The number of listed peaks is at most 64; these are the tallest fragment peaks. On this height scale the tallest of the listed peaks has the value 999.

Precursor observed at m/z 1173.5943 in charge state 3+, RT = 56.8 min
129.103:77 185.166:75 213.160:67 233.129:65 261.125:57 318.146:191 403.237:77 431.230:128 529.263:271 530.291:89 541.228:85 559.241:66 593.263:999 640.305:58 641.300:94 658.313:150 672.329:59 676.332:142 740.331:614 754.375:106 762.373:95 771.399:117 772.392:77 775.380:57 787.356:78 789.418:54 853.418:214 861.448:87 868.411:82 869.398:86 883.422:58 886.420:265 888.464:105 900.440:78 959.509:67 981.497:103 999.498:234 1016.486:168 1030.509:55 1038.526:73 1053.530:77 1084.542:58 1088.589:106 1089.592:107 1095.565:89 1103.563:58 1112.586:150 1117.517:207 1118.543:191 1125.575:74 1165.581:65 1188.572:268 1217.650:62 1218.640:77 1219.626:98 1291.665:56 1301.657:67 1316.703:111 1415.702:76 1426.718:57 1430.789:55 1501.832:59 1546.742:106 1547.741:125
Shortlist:
1) VIDDNTIDIITTEPYGLVMNLATYIFPM(ox)DSK (confidence 99%)
Mods: oxidation on M28 | Elemental formula: C158H248N34O52S2 | Share of listed intensity explained: 70% | Backbone bonds with an ion: 16 of 30 | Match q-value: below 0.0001 | Protein match: Oligopeptide/dipeptide ABC transporter, periplasmic oligopeptide/dipeptide-binding protein (DVU_0169, Q72FP4) | Observed mass: 3517.761 Da
Identified fragments: y5 (593.26); y6 (740.33); y7 (853.42); y8 (1016.49); y9 (1117.52); y10 (1188.57); y11 (1301.66); y12 (1415.70); y13 (1546.74); y18++ (1038.53); b2 (213.16); b6 (658.31); b7 (771.40); b8 (886.42); b9 (999.50); b10 (1112.59); y1-H2O (129.10); y5-CH4SO (529.26); y6-CH4SO (676.33); y7-CH4SO (789.42); y9-CH4SO (1053.53); b6-H2O (640.31); b7-NH3 (754.38); b8-H2O (868.41); b8-NH3 (869.40); b9-H2O (981.50); b10-NH3 (1095.57); b13-NH3 (1426.72); a2 (185.17); internal PY-CO (233.13); internal PY (261.13); internal PYG (318.15); internal PYGL (431.23); y13 isotope (1547.74)

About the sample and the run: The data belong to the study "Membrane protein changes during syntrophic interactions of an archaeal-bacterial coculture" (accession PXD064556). Organisms in this study: Nitratidesulfovibrio vulgaris str. Hildenborough and Methanococcus maripaludis S2. Recorded for this sample: material: whole cells; medium: CCMA medium, anaerobic, 37 °C; time: stationary phase. Enzyme used for proteolysis: trypsin. The instrument in this experiment was Orbitrap Exploris 480; ions were fragmented by HCD.